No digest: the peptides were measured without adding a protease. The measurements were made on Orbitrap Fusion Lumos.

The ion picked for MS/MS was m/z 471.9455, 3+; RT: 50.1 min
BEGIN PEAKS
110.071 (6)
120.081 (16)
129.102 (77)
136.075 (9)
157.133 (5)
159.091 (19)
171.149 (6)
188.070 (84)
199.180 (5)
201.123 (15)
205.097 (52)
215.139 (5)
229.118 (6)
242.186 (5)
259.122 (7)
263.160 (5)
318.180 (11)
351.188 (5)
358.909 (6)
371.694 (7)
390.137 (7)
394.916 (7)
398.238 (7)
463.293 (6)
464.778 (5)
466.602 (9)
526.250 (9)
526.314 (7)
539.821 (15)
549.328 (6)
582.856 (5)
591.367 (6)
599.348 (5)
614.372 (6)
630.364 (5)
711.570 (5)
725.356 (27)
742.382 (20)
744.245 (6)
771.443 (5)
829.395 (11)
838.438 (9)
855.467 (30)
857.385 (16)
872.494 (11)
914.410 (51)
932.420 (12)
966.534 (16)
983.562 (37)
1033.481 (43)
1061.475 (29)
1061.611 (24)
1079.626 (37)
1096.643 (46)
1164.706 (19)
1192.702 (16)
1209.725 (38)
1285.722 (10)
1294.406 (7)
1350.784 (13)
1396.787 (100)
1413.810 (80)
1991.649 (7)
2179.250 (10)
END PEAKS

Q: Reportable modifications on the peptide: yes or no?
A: The answer is no.

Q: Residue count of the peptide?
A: Residue count: 12.

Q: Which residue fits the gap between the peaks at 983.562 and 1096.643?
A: The spacing comes out at 113.081. That corresponds to leucine or isoleucine (L/I), residue mass 113.084.

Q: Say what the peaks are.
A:
y(1) +W	205.10
y(2) +L	318.18
y(11)	1285.72
b(7)	742.38
b(7)^2	371.69
b(8) +I	855.47
b(9) +K	983.56
b(10) +I	1096.64
b(11) +L	1209.73
b(7)-17	725.36
b(8)-17	838.44
b(9)-17	966.53
b(10)-17	1079.63
b(10)-18^2	539.82
b(11)-17	1192.70
parent	1413.81
W immonium	159.09

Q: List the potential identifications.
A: KERGVGDIKILW, near certain

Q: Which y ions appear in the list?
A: y1, y2 and y11.

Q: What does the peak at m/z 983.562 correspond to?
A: The peak at m/z 983.562 belongs to b(9), i.e. the first 9 residues (KERGVGDIK), charge 1+.

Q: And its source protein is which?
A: E3 SUMO-protein ligase RanBP2 (RANBP2, P49792), residues 2951 to 2962.